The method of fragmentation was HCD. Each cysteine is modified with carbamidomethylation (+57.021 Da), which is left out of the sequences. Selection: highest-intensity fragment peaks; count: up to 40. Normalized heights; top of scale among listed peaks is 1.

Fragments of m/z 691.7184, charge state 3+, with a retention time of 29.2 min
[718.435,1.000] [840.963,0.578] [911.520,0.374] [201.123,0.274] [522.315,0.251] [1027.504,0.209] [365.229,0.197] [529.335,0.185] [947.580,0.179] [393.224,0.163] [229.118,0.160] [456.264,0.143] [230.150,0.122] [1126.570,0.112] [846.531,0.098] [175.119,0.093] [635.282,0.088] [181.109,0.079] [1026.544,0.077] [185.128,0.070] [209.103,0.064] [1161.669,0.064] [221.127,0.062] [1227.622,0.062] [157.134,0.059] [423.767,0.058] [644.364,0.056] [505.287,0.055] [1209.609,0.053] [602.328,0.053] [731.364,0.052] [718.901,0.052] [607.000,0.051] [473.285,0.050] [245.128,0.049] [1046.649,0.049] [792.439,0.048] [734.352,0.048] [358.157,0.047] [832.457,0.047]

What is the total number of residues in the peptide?
18 residues long.

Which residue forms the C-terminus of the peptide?
Arginine, symbol R.

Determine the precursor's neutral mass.
First m/z − 1.00728, then × 3: 2072.133 Da.

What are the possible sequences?
1) ALAHPFFQDVTKPVPHLR (firm, 99%)

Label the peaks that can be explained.
157.134  a2
175.119  y1
181.109  int(AH-CO)
185.128  b2
201.123  int(VT)
209.103  int(AH)
230.150  int(TK)
245.128  int(PF)
365.229  a4
393.224  b4
423.767  y7 2+
505.287  y4-NH3
522.315  y4
635.282  int(PFFQD)
718.435  y6
718.901  y12 2+
734.352  int(PFFQDV)
792.439  y13 2+
832.457  y14-NH3 2+
840.963  y14 2+
846.531  y7
947.580  y8
1027.504  b9
1046.649  y9
1126.570  b10
1161.669  y10
1209.609  b11-H2O
1227.622  b11

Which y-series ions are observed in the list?
y1, y4, y6, y7, y8, y9, y10, y12, y13 and y14.

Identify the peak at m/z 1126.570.
The peak at m/z 1126.570 is b10: the first 10 residues (ALAHPFFQDV), charge 1+.

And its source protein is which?
Cyclin-dependent kinase 2 (CDK2, P24941), residues 280 to 297.